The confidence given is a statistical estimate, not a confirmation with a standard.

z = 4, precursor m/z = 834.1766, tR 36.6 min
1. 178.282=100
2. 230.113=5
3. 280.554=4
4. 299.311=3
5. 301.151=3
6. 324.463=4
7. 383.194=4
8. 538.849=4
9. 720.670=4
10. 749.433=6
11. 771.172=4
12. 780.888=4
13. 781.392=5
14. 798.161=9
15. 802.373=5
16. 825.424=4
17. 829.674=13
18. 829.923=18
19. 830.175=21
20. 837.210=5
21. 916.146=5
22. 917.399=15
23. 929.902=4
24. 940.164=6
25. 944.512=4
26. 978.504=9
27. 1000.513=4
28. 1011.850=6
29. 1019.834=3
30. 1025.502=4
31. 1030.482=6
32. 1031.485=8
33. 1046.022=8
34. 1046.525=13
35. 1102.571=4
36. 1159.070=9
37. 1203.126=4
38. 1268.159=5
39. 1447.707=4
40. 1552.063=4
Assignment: AGTATDATIQSLLPHLEKDDILIDGGNTYYK
Conf.: probable
Next best: none close
Mods: none | Formula: C147H233N37O51 | Theoretical neutral mass: 3332.6776 Da | Matched intensity: 37% | Taxon: Bacillus subtilis | Residues whose order the peaks leave open: A1-T3, T5-A7, T8-L12, P14-L22, G25-K31
Explained peaks: 230.11 b3, 301.15 b4, 802.37 y7, 829.67 precursor-H2O 4+, 829.92 precursor-NH3 4+, 830.18 precursor-NH3 4+ isotope, 916.15 y24 3+, 917.40 y8, 1011.85 y27 3+, 1030.48 y9, 1031.49 y9 isotope, 1046.02 y18 2+, 1046.53 y18 2+ isotope, 1102.57 y19 2+

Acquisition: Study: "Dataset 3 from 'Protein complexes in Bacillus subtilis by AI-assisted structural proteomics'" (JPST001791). Sampled organism(s): Bacillus subtilis subsp. subtilis str. 168. In-cell crosslinking mass spectrometry with the cleavable crosslinker DSSO was used to map protein-protein interactions in Bacillus subtilis. For this dataset the soluble proteome of crosslinked cells was separated by protein size exclusion chromatography into pools, each digested, with crosslinked peptides enriched and fractionated by cation exchange and peptide size exclusion chromatography before LC-MS; results were used to validate AlphaFold-Multimer models. Sample details: strain: 168; material: cells, soluble proteome; treatment: in-cell crosslinking with DSSO; extract: crosslinked peptides enriched by cation exchange and size exclusion chromatography. Digestion was done with trypsin. Instrument used: Orbitrap Fusion Lumos.